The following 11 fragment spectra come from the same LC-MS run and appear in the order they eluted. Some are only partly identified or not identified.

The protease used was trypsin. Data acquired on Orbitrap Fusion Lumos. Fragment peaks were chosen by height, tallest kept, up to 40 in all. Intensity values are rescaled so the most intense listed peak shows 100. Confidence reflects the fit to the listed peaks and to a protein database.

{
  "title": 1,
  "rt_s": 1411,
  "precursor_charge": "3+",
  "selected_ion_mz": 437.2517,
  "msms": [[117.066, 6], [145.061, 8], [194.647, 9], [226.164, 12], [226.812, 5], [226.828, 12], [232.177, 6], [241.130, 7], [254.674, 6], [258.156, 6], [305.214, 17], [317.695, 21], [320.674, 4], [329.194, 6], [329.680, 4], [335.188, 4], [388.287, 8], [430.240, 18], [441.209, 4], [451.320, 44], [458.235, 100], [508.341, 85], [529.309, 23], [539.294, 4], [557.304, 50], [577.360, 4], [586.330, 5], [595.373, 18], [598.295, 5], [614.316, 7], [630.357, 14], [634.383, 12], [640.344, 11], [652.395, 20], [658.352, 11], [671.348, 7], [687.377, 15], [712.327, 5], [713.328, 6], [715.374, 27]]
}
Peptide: TRAEVTGSGK(+304.21)
Est. probability: 0.99
Peak labels: 451.320 y1, 226.164 y1++, 508.341 y2, 254.674 y2++, 595.373 y3, 652.395 y4, 258.156 b2, 329.194 b3, 458.235 b4, 557.304 b5, 658.352 b6, 329.680 b6++, 715.374 b7, 577.360 y3-H2O, 634.383 y4-H2O, 317.695 y4-H2O++, 241.130 b2-NH3, 441.209 b4-NH3, 539.294 b5-H2O, 640.344 b6-H2O, 320.674 b6-H2O++, 430.240 a4, 529.309 a5, 630.357 a6, 687.377 a7, 117.066 internal GS-CO, 145.061 internal GS, 305.214 cleaved tag

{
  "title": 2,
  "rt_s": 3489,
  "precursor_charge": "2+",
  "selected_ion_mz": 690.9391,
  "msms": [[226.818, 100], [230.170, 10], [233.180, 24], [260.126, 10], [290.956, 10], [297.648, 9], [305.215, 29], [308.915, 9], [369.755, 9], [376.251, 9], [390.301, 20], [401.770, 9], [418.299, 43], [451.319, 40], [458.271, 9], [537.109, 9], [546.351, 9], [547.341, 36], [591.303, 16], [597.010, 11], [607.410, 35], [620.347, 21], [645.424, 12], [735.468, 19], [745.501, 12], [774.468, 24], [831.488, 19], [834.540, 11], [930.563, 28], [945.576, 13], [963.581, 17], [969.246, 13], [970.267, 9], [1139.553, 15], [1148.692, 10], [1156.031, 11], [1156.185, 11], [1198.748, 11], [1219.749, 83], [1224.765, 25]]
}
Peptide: (+304.21)-IQ(+0.98)VQGVK(+304.21)
Est. probability: 0.99
Peak labels: 451.319 y1, 607.410 y3, 735.468 y4, 834.540 y5, 963.581 y6, 418.299 b1, 547.341 b2, 774.468 b4, 831.488 b5, 930.563 b6, 390.301 a1, 305.215 cleaved tag

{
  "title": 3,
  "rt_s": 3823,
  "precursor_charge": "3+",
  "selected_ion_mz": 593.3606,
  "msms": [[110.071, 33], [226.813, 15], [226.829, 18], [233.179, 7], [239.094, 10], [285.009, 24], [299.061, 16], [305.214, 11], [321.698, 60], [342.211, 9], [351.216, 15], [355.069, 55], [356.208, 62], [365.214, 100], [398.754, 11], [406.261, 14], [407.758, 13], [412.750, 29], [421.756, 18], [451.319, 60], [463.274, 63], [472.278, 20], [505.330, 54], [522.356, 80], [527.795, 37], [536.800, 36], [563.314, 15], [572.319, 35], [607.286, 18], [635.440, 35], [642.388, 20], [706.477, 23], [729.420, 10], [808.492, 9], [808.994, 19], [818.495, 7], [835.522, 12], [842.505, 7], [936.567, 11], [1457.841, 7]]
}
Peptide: (+304.21)-TVHSLTQ(+0.98)ALAK(+304.21)
Est. probability: 0.99
Peak labels: 451.319 y1, 522.356 y2, 635.440 y3, 706.477 y4, 835.522 y5, 936.567 y6, 406.261 b1, 505.330 b2, 642.388 b3, 321.698 b3++, 729.420 b4, 365.214 b4++, 842.505 b5, 421.756 b5++, 472.278 b6++, 536.800 b7++, 572.319 b8++, 818.495 y5-NH3, 356.208 b4-H2O++, 412.750 b5-H2O++, 463.274 b6-H2O++, 527.795 b7-H2O++, 563.314 b8-H2O++, 110.071 imm(H), 305.214 cleaved tag

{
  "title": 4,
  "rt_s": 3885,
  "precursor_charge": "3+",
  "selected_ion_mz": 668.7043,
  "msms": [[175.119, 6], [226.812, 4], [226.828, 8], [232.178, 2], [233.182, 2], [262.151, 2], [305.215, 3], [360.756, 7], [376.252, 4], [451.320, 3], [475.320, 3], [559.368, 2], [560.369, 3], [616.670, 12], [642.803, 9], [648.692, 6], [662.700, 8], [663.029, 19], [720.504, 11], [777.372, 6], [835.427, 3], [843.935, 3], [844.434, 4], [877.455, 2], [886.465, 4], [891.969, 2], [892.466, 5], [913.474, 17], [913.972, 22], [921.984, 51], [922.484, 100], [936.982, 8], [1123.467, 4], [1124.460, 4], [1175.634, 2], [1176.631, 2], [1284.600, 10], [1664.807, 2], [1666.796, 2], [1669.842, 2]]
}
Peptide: (+304.21)-AVAAGMNPMDLK(+304.21)R plus a sodium ion in place of a proton (+21.982 Da), site not determined
Est. probability: 0.30
Peak labels: 175.119 y1, 720.504 y3, 360.756 y3++, 376.252 b1, 475.320 b2, 1284.600 b10, 662.700 p-H2O+++, 663.029 p-NH3+++, 305.215 cleaved tag

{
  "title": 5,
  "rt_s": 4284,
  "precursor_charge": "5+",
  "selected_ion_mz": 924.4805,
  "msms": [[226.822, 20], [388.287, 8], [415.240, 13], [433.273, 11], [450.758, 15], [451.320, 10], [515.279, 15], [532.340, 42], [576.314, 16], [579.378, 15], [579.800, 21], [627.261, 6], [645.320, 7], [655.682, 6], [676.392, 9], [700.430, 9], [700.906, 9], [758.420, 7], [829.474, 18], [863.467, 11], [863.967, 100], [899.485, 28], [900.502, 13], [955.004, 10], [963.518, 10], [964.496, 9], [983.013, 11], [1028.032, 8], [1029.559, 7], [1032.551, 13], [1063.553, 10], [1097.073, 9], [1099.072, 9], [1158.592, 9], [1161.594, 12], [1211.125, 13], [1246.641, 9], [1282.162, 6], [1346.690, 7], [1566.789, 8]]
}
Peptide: (+304.21)-QVPAEAEEMGGEK(+304.21)VEEVAAEQAPNDEK(+304.21)EMGAK(+304.21) isolated at M+1
Est. probability: 0.99
Peak labels: 451.320 y1, 579.378 y3, 700.906 y7++, 758.420 y8++, 863.967 y10++, 576.314 y10+++, 899.485 y11++, 963.518 y12++, 1028.032 y13++, 1063.553 y14++, 1099.072 y15++, 433.273 b1, 532.340 b2, 700.430 b4, 829.474 b5, 900.502 b6, 1029.559 b7, 1158.592 b8, 983.013 b13++, 1032.551 b14++, 1097.073 b15++, 1161.594 b16++, 1211.125 b17++, 1246.641 b18++, 1282.162 b19++, 1346.690 b20++, 955.004 y12-NH3++, 627.261 internal PAEAEE, 676.392 internal GGEK(+304.21)

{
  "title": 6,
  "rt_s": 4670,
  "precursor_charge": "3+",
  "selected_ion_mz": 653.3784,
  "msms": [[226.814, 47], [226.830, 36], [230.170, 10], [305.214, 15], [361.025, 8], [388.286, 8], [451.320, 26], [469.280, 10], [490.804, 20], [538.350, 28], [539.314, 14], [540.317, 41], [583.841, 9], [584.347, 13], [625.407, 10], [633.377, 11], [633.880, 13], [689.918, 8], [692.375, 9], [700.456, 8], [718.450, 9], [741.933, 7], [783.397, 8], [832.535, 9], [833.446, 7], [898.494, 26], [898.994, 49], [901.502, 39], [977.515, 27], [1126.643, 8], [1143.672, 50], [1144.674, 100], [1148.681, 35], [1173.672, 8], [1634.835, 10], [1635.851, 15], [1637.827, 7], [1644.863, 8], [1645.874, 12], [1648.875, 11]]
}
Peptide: (+304.21)-QK(+304.21)DWVLAFADR isolated at M+1
Est. probability: 0.45
Peak labels: 692.375 y6, 977.515 y8, 490.804 b3++, 583.841 b4++, 633.377 b5++, 689.918 b6++, 1148.681 b4-H2O, 305.214 cleaved tag, 584.347 b4++ M+1, 633.880 b5++ M+1

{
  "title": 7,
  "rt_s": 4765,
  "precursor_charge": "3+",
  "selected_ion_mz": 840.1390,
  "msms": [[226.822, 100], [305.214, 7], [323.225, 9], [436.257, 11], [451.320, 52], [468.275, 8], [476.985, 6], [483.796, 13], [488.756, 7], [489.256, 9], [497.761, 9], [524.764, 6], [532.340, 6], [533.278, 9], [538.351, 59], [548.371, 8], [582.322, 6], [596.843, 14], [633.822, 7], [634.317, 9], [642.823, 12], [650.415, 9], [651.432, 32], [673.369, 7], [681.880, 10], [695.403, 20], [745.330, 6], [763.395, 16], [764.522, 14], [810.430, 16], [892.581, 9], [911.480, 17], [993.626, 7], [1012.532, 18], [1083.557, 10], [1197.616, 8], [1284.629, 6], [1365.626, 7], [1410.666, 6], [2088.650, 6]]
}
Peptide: (+304.21)-YNLN(+0.98)TTANSQLTGALLSK(+304.21)
Est. probability: 0.99
Peak labels: 451.320 y1, 538.351 y2, 651.432 y3, 764.522 y4, 892.581 y6, 993.626 y7, 468.275 b1, 582.322 b2, 695.403 b3, 810.430 b4, 911.480 b5, 1012.532 b6, 1083.557 b7, 1197.616 b8, 1284.629 b9, 305.214 cleaved tag

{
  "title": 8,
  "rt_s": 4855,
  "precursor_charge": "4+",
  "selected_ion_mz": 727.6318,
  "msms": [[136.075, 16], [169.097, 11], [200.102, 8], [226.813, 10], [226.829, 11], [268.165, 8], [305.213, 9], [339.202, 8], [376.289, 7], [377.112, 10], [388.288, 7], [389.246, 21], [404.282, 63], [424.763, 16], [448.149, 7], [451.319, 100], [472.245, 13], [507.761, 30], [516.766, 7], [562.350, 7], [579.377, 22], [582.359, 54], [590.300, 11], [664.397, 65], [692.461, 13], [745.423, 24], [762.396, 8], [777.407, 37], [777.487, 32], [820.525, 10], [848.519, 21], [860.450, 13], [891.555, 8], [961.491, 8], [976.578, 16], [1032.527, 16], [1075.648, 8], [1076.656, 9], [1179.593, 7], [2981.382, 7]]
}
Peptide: (+304.21)-DPGSLEEYVRFYLAESYMK(+304.21) isolated at M+2
Est. probability: 0.90
Peak labels: 451.319 y1, 582.359 y2, 745.423 y3, 961.491 y5, 516.766 y6++, 1032.527 b7, 472.245 y5-H2O++, 507.761 y6-H2O++, 136.075 imm(Y), 305.213 cleaved tag

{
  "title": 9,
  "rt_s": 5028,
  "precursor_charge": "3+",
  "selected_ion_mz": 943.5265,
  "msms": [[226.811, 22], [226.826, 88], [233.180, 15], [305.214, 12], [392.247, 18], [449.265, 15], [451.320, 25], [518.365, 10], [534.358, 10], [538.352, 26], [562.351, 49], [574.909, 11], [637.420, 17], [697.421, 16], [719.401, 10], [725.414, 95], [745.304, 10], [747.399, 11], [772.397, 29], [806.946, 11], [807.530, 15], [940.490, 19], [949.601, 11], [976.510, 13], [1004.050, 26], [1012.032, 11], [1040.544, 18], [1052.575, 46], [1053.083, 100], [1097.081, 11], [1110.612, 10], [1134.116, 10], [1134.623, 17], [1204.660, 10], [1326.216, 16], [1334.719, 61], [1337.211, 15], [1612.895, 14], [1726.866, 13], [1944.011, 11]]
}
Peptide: (+304.21)-SGLYPPPSLPSGLGTEAAGIVSK(+304.21) with a sodium ion in place of a proton (+21.982 Da) (unlocalised)
Est. probability: 0.90
Peak labels: 451.320 y1, 538.352 y2, 637.420 y3, 807.530 y5, 949.601 y7, 1612.895 y14, 806.946 y14++, 1004.050 y18++, 1052.575 y19++, 1134.116 y20++, 392.247 b1, 449.265 b2, 562.351 b3, 725.414 b4, 534.358 a3, 697.421 a4, 305.214 cleaved tag, 1053.083 y19++ M+1, 1134.623 y20++ M+1

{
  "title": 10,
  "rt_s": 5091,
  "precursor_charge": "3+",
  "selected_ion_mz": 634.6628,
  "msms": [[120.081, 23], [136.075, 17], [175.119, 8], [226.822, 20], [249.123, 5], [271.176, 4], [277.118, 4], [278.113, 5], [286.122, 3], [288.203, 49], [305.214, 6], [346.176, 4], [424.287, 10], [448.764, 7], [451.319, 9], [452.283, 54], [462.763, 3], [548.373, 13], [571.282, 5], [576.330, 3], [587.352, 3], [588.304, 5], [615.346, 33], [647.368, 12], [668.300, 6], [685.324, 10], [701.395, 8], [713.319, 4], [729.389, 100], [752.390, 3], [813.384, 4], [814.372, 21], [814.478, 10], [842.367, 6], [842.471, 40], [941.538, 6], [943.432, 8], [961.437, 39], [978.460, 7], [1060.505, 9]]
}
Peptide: (+304.21)-FYNLVFEN(-17.03)QGDLR
Est. probability: 0.70
Peak labels: 175.119 y1, 288.203 y2, 588.304 y5, 685.324 y6, 814.372 y7, 961.437 y8, 1060.505 y9, 452.283 b1, 615.346 b2, 729.389 b3, 842.471 b4, 941.538 b5, 271.176 y2-NH3, 571.282 y5-NH3, 668.300 y6-NH3, 943.432 y8-H2O, 424.287 a1, 587.352 a2, 701.395 a3, 814.478 a4, 249.123 internal FE-CO, 277.118 internal FE, 278.113 internal YN, 120.081 imm(F), 136.075 imm(Y), 305.214 cleaved tag

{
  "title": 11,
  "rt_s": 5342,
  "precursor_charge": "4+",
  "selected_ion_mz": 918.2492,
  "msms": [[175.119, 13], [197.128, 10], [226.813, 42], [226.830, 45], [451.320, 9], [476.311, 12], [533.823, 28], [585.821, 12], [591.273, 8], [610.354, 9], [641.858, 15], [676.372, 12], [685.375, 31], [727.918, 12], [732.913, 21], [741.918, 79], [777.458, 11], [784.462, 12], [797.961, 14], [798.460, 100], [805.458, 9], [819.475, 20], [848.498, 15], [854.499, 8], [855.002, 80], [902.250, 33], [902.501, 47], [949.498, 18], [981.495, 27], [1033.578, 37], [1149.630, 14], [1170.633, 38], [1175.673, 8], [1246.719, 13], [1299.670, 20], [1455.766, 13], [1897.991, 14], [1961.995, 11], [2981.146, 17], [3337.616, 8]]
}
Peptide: (+304.21)-VK(+304.21)DDSESLLLPVYM(+15.99)GVEHNAASW(+3.99)LVLR
Est. probability: 0.75
Competing matches: (+304.21)-VK(+304.21)DDSESLLLP(+15.99)VYMGVEHNAASW(+3.99)LVLR - 0.10
Same sequence; the site is what is uncertain.
Peak labels, taking the likeliest candidate: 175.119 y1, 777.458 y6, 848.498 y7, 1033.578 y9, 1170.633 y10, 585.821 y10++, 1299.670 y11, 1455.766 y13, 1961.995 y17, 981.495 y17++, 476.311 b3++, 533.823 b4++, 641.858 b6++, 685.375 b7++, 741.918 b8++, 798.460 b9++, 855.002 b10++, 902.501 y8-NH3, 1897.991 y17-CH4SO, 949.498 y17-CH4SO++, 676.372 b7-H2O++, 732.913 b8-H2O++, 902.250 p-CH4SO++++, 197.128 internal PV